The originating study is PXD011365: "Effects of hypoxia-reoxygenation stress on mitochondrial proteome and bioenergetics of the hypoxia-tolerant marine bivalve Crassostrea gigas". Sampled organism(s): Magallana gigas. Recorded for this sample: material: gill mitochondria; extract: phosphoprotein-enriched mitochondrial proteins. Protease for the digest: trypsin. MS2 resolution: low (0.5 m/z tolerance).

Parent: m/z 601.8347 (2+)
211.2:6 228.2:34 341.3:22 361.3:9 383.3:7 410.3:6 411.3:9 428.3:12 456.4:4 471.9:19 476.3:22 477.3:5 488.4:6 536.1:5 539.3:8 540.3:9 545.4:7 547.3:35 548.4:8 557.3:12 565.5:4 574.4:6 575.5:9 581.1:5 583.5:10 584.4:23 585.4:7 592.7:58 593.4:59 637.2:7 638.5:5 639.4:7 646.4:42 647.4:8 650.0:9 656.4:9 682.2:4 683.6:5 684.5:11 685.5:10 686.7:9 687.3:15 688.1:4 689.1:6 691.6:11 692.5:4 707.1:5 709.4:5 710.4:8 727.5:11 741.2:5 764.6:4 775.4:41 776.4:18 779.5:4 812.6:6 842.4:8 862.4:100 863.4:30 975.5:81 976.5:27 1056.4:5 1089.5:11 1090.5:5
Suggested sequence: INLSEVADTLK
Posterior probability: 99%
Close rivals: n/a
Elemental formula: C52H91N13O19; Theoretical neutral mass: 1201.6554 Da; Share of listed intensity explained: 71%; Residues whose order the peaks leave open: T9-K11
Assignments:
211.2 6 b2-NH3
228.2 34 b2
341.3 22 b3
361.3 9 y3
383.3 7 unknown
410.3 6 b4-H2O
411.3 9 b4-NH3
428.3 12 b4
456.4 4 unknown
471.9 19 unknown
476.3 22 y4
477.3 5 y4 M+1
488.4 6 y9++
536.1 5 unknown
539.3 8 b5-H2O
540.3 9 b5-NH3
545.4 7 y10++
547.3 35 y5
548.4 8 y5 M+1
557.3 12 b5
565.5 4 unknown
574.4 6 unknown
575.5 9 unknown
581.1 5 unknown
583.5 10 unknown
584.4 23 unknown
585.4 7 unknown
592.7 58 precursor-H2O++
593.4 59 unknown
637.2 7 unknown
638.5 5 b6-H2O
639.4 7 b6-NH3
646.4 42 y6
647.4 8 y6 M+1
650.0 9 unknown
656.4 9 b6
682.2 4 unknown
683.6 5 unknown
684.5 11 unknown
685.5 10 unknown
686.7 9 unknown
687.3 15 unknown
688.1 4 unknown
689.1 6 unknown
691.6 11 unknown
692.5 4 unknown
707.1 5 unknown
709.4 5 b7-H2O
710.4 8 b7-NH3
727.5 11 b7
741.2 5 unknown
764.6 4 unknown
775.4 41 y7
776.4 18 y7 M+1
779.5 4 unknown
812.6 6 unknown
842.4 8 b8
862.4 100 y8
863.4 30 y8 M+1
975.5 81 y9
976.5 27 y9 M+1
1056.4 5 unknown
1089.5 11 y10
1090.5 5 y10 M+1